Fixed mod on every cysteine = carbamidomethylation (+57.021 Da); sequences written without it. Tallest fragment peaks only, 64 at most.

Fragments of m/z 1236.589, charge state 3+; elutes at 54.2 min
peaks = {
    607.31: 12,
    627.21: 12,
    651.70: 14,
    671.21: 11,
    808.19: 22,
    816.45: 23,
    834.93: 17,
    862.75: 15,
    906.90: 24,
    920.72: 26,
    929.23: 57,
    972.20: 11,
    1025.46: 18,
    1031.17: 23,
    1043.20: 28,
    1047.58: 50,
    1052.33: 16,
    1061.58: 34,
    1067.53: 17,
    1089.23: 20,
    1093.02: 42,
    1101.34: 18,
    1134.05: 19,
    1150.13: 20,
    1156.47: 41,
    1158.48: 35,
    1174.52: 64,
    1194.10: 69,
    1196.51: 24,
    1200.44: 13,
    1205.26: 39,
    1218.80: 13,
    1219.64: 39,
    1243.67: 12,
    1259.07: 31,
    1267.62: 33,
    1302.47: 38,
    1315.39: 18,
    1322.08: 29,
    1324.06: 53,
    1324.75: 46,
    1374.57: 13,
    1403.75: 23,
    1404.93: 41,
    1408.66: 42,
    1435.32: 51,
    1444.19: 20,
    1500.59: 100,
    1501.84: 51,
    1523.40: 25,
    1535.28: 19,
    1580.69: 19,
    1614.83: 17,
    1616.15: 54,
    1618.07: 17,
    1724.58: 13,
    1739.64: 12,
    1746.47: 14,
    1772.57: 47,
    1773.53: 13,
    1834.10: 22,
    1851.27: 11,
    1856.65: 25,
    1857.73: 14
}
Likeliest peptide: TPEYGDDGILLFADCALNQNPTPAELACIAGDSAK
How sure: good
Modified residues: only the fixed ones
Molecular formula: C159H247N41O57S2
Theoretical neutral mass: 3706.7131 Da
Explained intensity: 55%
Backbone bonds with an ion: 15 of 34
Species: Anaerotignum neopropionicum
Neutral mass: 3706.745 Da
Peak assignments: 1205.26 y12, 1302.47 y13, 651.70 y13(2+), 1403.75 y14, 1500.59 y15, 1614.83 y16, 1856.65 y18, 929.23 y18(2+), 1101.34 y21(2+), 1158.48 y22(2+), 1194.10 y23(2+), 1267.62 y24(2+), 1324.06 y25(2+), 1523.40 y29(2+), 1061.58 b10, 1174.52 b11, 1047.58 b19(2+), 1408.66 b26(2+), 1444.19 b27(2+), 1616.15 b30(2+), 1156.47 b11-H2O, 1374.57 b13-H2O, 1435.32 b27-H2O(2+), 1772.57 b34-H2O(2+), 1580.69 y30(2+) or b29(2+), 1857.73 y18 iso1

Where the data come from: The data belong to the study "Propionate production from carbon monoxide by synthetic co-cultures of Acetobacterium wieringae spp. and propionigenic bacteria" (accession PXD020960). The study covers Acetobacterium wieringae and Anaerotignum neopropionicum DSM 3847. Recorded for this sample: strain: Acetobacterium wieringae strain JM + Anaerotignum neopropionicum DSM 3847; material: cell pellet; treatment: carbon monoxide with 20 mM acetate; medium: basal medium with 1 mM formate, 0.1 g/L yeast extract, 20 mM acetate, CO/N2/CO2 (50:30:20) headspace; time: day 15; extract: SDS lysate, in-gel trypsin digest; fraction: gel slice 2. The enzyme used for digestion was trypsin. Tandem mass spectra were obtained on LTQ Orbitrap by means of CID fragmentation. Low-resolution MS/MS; allow 0.5 m/z on fragment masses.